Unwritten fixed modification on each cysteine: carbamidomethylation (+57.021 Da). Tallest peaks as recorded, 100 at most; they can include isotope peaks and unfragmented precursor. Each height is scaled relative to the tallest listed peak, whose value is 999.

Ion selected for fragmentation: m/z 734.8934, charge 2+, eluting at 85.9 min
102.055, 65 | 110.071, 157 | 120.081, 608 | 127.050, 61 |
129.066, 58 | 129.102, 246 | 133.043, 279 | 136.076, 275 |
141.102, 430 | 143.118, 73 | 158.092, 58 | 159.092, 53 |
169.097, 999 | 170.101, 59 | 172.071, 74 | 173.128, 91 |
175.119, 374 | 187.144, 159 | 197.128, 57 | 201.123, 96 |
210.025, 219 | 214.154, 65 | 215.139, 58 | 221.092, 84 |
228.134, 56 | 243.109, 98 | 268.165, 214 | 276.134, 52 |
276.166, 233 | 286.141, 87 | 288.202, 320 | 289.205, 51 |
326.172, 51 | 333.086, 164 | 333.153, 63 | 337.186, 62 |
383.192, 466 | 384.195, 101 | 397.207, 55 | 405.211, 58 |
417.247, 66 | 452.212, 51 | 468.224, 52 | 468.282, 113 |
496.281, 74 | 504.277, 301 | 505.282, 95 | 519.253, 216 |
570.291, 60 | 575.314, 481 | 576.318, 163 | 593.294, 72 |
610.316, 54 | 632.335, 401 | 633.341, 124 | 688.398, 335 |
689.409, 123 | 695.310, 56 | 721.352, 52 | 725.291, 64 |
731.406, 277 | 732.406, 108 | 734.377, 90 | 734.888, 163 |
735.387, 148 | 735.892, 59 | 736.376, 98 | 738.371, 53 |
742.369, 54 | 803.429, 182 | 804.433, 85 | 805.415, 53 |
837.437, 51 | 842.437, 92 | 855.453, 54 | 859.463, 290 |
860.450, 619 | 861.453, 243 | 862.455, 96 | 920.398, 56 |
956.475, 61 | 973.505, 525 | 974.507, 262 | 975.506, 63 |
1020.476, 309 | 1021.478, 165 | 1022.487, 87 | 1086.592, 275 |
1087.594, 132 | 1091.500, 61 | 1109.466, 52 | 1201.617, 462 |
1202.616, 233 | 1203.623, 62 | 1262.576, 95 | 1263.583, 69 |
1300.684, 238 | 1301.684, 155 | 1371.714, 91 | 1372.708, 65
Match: PAVDLNQVLNETR
Confidence: 0.99
Mods: none
Elemental formula: C62H105N19O22
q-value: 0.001
Protein match: Keratin, type I cuticular Ha3-II (KRT33B, Q14525)
Protein's organism: Homo sapiens
Precursor neutral mass: 1467.772 Da
Order taken from the database: none
Fragment matches:
102.055: immonium E
141.102: a_2+
158.092: y_1-NH3+
169.097: b_2+
170.101: b_2+ iso1
175.119: y_1+
228.134: int. LN
243.109: int. NQ
268.165: b_3+
276.166: y_2+
286.141: int. AVD
383.192: b_4+
384.195: b_4+ iso1
405.211: y_3+
468.282: a_5+
496.281: b_5+
519.253: y_4+
593.294: b_6-NH3+
610.316: b_6+
632.335: y_5+
633.341: y_5+ iso1
721.352: b_7-NH3+
731.406: y_6+
732.406: y_6+ iso1
734.888: precursor++
735.387: precursor++ iso1
735.892: precursor++ iso2
738.371: b_7+
842.437: y_7-NH3+
859.463: y_7+
956.475: y_8-NH3+
973.505: y_8+
974.507: y_8+ iso1
975.506: y_8+ iso2
1086.592: y_9+
1087.594: y_9+ iso1
1201.617: y_10+
1202.616: y_10+ iso1
1203.623: y_10+ iso2
1300.684: y_11+
1301.684: y_11+ iso1
1371.714: y_12+
1372.708: y_12+ iso1

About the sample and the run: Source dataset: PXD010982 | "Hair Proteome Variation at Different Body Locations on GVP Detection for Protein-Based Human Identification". Derived from Homo sapiens. Conditions of this sample: material: hair. The protease here was trypsin. The peptide ions were fragmented by HCD; the mass spectrometer was Q Exactive.